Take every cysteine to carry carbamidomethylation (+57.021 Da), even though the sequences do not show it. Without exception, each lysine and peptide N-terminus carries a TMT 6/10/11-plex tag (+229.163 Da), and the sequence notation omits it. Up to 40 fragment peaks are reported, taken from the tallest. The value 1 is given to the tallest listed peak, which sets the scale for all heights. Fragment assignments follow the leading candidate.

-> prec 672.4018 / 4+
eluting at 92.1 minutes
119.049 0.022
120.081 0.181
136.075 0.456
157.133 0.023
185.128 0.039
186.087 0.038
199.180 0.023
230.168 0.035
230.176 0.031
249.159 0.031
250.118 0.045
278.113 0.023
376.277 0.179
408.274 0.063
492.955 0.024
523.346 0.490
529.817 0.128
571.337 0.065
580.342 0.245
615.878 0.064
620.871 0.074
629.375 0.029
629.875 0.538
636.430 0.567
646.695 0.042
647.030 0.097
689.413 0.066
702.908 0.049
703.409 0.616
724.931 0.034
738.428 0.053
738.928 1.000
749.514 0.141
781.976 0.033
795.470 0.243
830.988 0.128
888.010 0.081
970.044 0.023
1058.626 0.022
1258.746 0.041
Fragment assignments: y1 +K at 376.28 | y2 +F at 523.35 | y3 +L at 636.43 | y4 +I at 749.51 | b3++ +KLD at 408.27 | b5 +QD at 1058.63 | b5++ at 529.82 | b6++ +T at 580.34 | b7 +V at 1258.75 | b7++ at 629.88 | b8++ +F at 703.41 | b9++ +A at 738.93 | b10++ +L at 795.47 | b11++ +A at 830.99 | b12++ +N at 888.01 | b6-H2O++ at 571.34 | b7-H2O++ at 620.87 | int. AL-CO at 157.13 | int. AL at 185.13 | int. AN at 186.09 | int. NY-CO at 250.12 | int. NY at 278.11 | imm. F at 120.08 | imm. Y at 136.08
Candidate peptides: {"KLDQDTVFALANYILFK": 0.99}
Mods: only the fixed ones
Molecular formula: C119[13C]12H207N24[15N]3O32
Explained intensity: 89%
Bonds covered: 13 of 16
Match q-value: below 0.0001
Precursor neutral mass: 2685.578 Da
Residues the ladder does not order: K1-D3, Q4-D5

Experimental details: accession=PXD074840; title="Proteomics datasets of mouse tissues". The material is from Mus musculus. Recorded for this sample: strain: C57BL/6N; sex: male and female mixed in TMT set. The enzyme used for digestion was trypsin. Mass spectrometer Orbitrap Exploris 240, fragmentation HCD.